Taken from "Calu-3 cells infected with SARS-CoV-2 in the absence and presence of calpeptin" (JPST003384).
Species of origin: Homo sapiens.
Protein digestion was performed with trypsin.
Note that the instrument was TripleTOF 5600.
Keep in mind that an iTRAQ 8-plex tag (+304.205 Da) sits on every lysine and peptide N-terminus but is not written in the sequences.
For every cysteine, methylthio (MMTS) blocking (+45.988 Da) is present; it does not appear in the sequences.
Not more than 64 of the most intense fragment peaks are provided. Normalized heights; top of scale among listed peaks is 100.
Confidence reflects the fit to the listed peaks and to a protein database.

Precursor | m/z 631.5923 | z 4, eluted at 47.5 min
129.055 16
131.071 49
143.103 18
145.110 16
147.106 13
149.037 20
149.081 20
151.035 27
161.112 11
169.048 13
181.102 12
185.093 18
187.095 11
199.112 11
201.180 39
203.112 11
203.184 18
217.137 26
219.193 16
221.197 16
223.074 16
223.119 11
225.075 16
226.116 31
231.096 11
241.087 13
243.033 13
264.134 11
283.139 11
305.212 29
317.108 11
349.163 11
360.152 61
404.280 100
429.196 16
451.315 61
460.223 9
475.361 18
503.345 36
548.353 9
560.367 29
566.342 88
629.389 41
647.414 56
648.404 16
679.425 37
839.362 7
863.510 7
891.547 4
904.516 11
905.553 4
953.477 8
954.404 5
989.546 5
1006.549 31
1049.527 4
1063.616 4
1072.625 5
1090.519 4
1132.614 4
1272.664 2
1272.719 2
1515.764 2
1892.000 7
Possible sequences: {"VVGSPFDPTTEQGPQIDK": "probable"}
Intensity explained: 43%
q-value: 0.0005
Protein match: Retinal dehydrogenase 2 (ALDH1A2, O94788)
Observed mass: 2522.340 Da
Order taken from the database: S4-D7, P8-Q15
Interpreted peaks: int(QGP) 283.139 | whole tag 305.212 | int(PFD) 360.152 | b_1 404.280 | int(PTTE) 429.196 | y_1 451.315 | b_2 503.345 | b_3 560.367 | y_2 566.342 | b_4-H2O 629.389 | y_3 679.425 | b_7 1006.549